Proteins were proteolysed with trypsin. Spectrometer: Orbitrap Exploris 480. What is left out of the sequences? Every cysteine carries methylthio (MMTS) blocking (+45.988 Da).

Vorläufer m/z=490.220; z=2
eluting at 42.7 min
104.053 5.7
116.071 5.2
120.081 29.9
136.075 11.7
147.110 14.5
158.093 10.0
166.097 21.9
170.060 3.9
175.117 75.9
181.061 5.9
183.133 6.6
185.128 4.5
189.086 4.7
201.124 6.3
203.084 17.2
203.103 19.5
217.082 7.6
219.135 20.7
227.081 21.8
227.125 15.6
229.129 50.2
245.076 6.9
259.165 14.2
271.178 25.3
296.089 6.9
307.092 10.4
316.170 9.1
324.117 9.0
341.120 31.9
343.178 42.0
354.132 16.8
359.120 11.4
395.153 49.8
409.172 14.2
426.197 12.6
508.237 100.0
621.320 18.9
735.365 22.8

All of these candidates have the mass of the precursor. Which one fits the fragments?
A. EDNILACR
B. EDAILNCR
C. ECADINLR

Best fit: A
Matched b and y fragment ions: 8 for A, 4 for B and 1 for C.

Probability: 0.99
Ions assigned: y(1)-NH3 (158.093); y(1) (175.117); internal LA (185.128); a(2) (217.082); b(2) (245.076); y(2)-NH3 (307.092); y(2) (324.117); b(3) (359.120); y(3) (395.153); y(4) (508.237); y(5) (621.320); y(6) (735.365)